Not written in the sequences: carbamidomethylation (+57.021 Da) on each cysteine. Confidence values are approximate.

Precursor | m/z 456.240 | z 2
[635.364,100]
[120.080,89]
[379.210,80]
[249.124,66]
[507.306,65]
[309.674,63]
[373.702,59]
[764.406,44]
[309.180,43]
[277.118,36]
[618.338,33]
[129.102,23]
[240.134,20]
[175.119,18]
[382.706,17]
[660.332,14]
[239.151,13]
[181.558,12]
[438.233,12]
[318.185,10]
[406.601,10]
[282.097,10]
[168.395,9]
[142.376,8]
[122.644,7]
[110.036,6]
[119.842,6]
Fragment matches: y1 at 175.119; y3 at 379.210; y4 at 507.306; y5 at 635.364; y5^2 at 318.185; y6 at 764.406; y6^2 at 382.706; b2 at 277.118; y5-NH3 at 618.338; y5-NH3^2 at 309.674; y6-H2O^2 at 373.702; a2 at 249.124; Imm-F at 120.080
Putative peptide: FEQKGFR - firm
Mods: none
Calculated mass: 910.4661 Da
Cleavages seen: 5 of 6

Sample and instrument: Taxonomy: Homo sapiens. Recorded for this sample: strain: HAP1; material: cells; genotype: ADO knockout, transfected with JUNB-FLAG plasmid; health: chronic myelogenous leukemia derived cell line; treatment: non-targeting control siRNA; dose: 25 nM siRNA; medium: IMDM; extract: JUNB-FLAG immunoprecipitation (Flag-Trap), Arg-C digest. MS2 spectra: HCD, acquired on Orbitrap Eclipse.